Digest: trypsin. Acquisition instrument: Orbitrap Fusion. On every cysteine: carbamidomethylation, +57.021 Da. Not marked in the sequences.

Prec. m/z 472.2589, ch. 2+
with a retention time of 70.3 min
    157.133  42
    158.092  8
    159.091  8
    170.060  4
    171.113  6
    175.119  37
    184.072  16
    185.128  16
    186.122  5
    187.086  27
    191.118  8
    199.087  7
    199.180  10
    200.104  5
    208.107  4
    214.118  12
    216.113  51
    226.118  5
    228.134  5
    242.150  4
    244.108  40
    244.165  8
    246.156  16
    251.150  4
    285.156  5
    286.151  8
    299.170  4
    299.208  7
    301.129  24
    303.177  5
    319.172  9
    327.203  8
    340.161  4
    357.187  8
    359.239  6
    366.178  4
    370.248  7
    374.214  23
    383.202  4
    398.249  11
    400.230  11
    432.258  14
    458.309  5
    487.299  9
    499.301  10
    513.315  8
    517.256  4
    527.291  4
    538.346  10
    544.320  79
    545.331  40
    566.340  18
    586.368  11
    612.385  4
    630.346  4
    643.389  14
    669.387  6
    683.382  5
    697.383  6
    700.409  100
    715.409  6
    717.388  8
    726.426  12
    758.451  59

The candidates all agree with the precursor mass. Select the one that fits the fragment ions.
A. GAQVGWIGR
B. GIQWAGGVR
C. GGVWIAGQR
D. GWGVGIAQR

GWGVGIAQR, option D. Matched ions (b and y): 1 for A, 3 for B, 4 for C and 9 for D.

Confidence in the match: 99%
Ions assigned: y7 at 700.41; y5 at 544.32; a2 at 216.11; b2 at 244.11; y1 at 175.12; b3 at 301.13; y3 at 374.21; y6 at 643.39; int(GVG) at 214.12; y4 at 487.30; y3-17 at 357.19; imm W at 159.09; int(GVGI) at 327.20; y2-17 at 286.15; y1-17 at 158.09; int(GI) at 171.11; int(AQ) at 200.10; y2 at 303.18; y7-17 at 683.38; y5-17 at 527.29
Probably mixed in: ALGGVIIGSR, charge 2, m/z 471.79; its peaks: b2 at 185.13; b3 at 242.15; b4 at 299.17; y3 at 319.17; y4 at 432.26; y8 at 758.45